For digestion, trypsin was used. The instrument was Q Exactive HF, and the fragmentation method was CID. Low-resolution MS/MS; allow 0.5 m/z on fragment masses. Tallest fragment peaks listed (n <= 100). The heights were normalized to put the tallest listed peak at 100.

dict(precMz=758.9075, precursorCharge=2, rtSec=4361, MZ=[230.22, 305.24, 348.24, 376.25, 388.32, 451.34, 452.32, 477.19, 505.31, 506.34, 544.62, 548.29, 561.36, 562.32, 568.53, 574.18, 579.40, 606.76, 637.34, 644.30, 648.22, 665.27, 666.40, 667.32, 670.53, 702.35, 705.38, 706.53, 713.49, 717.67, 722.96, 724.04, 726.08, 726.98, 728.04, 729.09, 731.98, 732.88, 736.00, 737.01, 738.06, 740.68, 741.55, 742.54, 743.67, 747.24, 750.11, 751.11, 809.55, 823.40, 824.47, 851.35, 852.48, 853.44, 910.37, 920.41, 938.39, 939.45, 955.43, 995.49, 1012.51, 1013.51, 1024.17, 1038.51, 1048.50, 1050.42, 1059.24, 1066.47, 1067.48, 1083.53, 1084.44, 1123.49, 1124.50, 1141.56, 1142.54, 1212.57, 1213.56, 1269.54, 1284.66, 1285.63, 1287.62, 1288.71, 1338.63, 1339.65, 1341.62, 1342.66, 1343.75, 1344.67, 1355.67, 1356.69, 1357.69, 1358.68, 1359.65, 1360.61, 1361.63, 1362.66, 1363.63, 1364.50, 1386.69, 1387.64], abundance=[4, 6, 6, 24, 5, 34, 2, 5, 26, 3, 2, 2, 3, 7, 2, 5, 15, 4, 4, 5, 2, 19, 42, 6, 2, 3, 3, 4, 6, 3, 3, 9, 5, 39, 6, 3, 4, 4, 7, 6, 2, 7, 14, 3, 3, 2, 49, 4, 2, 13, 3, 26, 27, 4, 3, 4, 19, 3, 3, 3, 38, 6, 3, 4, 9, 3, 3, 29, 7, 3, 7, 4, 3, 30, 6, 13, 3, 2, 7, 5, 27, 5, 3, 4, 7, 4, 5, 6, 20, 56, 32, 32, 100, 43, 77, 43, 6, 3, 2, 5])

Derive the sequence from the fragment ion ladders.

The 2+ precursor at m/z 758.9075 corresponds to a neutral mass of 1515.800 Da.

Starting from water plus a proton (19.018), the y series reads from the C-terminus:
y1 451.34: +432.32 = K(+304.21)
y2 579.40: +128.06 = Q
y3 666.40: +87.00 = S
y4 852.48: +186.08 = W
y5 1012.51: +160.03 = C(+57.02)
y6 1141.56: +129.05 = E
The last y ion falls 375.25 short of MH+, which corresponds to A with the terminal +304.21

Starting from a proton (1.007), the b series reads from the N-terminus:
b1 376.25: +375.24 = A with the terminal +304.21
b2 505.31: +129.06 = E
b3 665.27: +159.96 = C(+57.02)
b4 851.35: +186.08 = W
b5 938.39: +87.04 = S
b6 1066.47: +128.08 = Q
The last b ion falls 432.33 short of MH+ minus water, which corresponds to K(+304.21)

The spectrum is assigned to [+304.2071]-AEC[+57.0215]WSQK[+304.2071], calculated mass 1515.800 Da.

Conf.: 99%
Peak assignments:
ion	m/z
a1	348.24
b1	376.25
y1	451.34
y1 isotope	452.32
a2	477.19
b2	505.31
b2 isotope	506.34
y2-H2O	561.36
y2	579.40
a3	637.34
b3	665.27
y3	666.40
y3 isotope	667.32
p-H2O 2+	750.11
a4	823.40
b4	851.35
y4	852.48
y4 isotope	853.44
b5-H2O	920.41
b5	938.39
b5 isotope	939.45
y5-NH3	995.49
y5	1012.51
y5 isotope	1013.51
a6	1038.51
b6-H2O	1048.50
b6	1066.47
b6 isotope	1067.48
y6-H2O	1123.49
y6	1141.56
y6 isotope	1142.54